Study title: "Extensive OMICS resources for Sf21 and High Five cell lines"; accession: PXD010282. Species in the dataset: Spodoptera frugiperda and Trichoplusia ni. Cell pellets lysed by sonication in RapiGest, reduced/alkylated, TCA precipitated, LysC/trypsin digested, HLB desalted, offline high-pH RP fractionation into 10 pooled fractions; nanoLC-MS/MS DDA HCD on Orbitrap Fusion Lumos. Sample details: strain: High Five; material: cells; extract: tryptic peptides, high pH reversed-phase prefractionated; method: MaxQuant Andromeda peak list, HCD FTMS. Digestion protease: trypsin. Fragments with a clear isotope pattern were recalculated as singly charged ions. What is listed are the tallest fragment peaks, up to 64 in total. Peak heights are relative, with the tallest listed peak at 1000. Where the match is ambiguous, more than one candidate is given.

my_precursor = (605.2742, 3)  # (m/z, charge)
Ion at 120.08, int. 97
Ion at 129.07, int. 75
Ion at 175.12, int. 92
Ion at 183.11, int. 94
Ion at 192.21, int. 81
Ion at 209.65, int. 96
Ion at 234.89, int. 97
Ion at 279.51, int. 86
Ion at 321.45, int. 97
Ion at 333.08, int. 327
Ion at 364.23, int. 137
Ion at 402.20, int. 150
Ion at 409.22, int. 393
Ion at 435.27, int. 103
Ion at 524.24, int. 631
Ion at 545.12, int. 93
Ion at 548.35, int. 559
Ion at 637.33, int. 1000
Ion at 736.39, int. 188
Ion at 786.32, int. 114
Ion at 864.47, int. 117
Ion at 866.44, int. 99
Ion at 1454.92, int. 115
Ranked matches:
  ESTDTDTAEQVIDSFR: 90%
Calculated monoisotopic mass: 1812.8014 Da | Share of listed intensity explained: 52% | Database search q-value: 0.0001
Fragment matches: 637.33 y5, 524.24 y4, 409.22 y3, 736.39 y6, 864.47 y7, 120.08 immonium F, 175.12 y1